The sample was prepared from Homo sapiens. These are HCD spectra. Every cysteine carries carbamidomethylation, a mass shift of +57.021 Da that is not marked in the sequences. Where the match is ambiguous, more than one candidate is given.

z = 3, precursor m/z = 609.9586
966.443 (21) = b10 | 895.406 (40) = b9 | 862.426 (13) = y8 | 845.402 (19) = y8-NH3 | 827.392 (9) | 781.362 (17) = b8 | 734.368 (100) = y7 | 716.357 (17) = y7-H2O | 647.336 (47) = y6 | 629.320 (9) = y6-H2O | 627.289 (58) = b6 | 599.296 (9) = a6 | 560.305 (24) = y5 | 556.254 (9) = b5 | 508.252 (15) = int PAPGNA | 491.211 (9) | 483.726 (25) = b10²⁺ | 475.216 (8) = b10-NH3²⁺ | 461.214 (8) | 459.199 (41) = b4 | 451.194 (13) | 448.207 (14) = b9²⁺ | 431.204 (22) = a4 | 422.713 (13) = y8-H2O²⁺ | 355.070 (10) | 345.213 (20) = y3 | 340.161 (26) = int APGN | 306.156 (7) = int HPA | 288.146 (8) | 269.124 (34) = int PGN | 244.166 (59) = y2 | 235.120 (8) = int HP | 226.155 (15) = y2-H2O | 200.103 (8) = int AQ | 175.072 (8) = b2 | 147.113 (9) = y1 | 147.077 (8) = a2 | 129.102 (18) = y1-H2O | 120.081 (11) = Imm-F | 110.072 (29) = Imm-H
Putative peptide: SSFHPAPGNAQSSSQTPK
Estimated probability: 99%
Theoretical neutral mass: 1826.8547 Da
Matched intensity: 93%
Bond coverage: 13 of 17
From protein: Interleukin-4 receptor subunit alpha (IL4R, P24394)
Protein positions: 793-810
Measured neutral mass: 1826.854 Da
Residues whose order the peaks leave open: F3-H4, P7-G8, S14-Q15